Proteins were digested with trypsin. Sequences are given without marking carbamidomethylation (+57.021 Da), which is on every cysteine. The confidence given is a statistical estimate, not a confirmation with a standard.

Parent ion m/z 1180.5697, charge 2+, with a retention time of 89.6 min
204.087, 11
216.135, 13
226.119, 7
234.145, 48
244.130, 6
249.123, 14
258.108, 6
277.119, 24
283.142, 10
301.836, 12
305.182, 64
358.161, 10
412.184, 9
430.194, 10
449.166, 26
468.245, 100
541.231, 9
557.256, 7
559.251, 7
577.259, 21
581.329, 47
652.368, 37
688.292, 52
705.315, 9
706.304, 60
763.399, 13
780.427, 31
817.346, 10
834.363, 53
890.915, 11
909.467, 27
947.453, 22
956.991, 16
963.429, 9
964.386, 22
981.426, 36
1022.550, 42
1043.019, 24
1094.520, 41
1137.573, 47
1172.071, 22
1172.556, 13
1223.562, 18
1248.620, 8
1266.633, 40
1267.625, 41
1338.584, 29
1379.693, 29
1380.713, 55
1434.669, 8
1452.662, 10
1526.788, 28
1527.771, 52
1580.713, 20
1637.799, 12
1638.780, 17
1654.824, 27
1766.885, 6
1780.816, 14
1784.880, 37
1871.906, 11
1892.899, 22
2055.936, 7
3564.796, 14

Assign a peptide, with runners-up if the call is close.
* FEGDKEQFLEDLEQALYASK (0.99)

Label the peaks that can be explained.
y2-H2O+ = 216.14; y2+ = 234.15; DK internal = 244.13; a2+ = 249.12; EQ internal = 258.11; b2+ = 277.12; y3+ = 305.18; LED internal = 358.16; EGDK internal = 430.19; b4+ = 449.17; y4+ = 468.25; b5-H2O+ = 559.25; b5+ = 577.26; y5+ = 581.33; y6+ = 652.37; b6-H2O+ = 688.29; b6+ = 706.30; y7-NH3+ = 763.40; y7+ = 780.43; b7-NH3+ = 817.35; b7+ = 834.36; y8+ = 909.47; b8-H2O+ = 963.43; b8-NH3+ = 964.39; b8+ = 981.43; y9+ = 1022.55; b9+ = 1094.52; y10+ = 1137.57; precursor-NH3++ = 1172.07; b10+ = 1223.56; y11-H2O+ = 1248.62; y11+ = 1266.63; b11+ = 1338.58; y12+ = 1379.69; b12-NH3+ = 1434.67; y13+ = 1526.79; b13+ = 1580.71; y14-NH3+ = 1637.80; y14+ = 1654.82; b16+ = 1892.90; b17+ = 2055.94

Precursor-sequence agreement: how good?
The computed m/z is 1180.5683; the error is therefore +1.2 ppm.

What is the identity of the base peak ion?
The peak at m/z 468.245 is the ion y4+, which here means the last 4 residues (YASK), charge 1+.

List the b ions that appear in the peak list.
b2, b4, b5, b6, b7, b8, b9, b10, b11, b13, b16 and b17.